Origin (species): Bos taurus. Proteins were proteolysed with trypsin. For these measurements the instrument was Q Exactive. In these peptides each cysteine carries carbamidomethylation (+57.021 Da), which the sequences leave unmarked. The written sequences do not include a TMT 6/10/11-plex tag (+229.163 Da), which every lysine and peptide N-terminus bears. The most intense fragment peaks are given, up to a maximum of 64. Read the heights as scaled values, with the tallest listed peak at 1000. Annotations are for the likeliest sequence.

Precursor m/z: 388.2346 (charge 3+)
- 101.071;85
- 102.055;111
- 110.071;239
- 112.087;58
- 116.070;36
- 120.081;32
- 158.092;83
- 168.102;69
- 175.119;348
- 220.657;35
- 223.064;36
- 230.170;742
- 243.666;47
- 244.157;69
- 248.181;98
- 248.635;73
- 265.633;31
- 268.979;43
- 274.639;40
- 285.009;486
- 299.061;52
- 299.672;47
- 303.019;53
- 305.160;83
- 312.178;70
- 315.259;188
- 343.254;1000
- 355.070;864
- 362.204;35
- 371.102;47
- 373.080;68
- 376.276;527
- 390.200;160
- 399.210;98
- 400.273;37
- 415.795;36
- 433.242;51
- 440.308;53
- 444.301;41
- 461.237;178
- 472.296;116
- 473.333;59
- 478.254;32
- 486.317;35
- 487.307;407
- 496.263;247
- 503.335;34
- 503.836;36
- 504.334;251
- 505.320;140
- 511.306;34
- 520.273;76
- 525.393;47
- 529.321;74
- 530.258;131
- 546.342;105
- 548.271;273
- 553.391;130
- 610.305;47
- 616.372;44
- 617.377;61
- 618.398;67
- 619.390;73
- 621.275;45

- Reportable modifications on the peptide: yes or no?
  No modification to report.

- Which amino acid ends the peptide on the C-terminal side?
  R = arginine.

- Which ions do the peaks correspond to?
  110.071 imm. H; 112.087 imm. R-NH3; 158.092 y1-NH3; 175.119 y1; 230.170 whole tag; 248.635 y4^2; 312.178 y2; 315.259 a1; 343.254 b1; 399.210 y3; 440.308 b2; 478.254 y4-H2O; 496.263 y4; 525.393 a3; 553.391 b3; 610.305 y5

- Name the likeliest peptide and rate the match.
  * IPINPSHR [0.99]

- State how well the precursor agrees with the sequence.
  Using the theoretical m/z of 388.2347, one obtains an error of -0.1 ppm.

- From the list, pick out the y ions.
  y1, y2, y3, y4 and y5.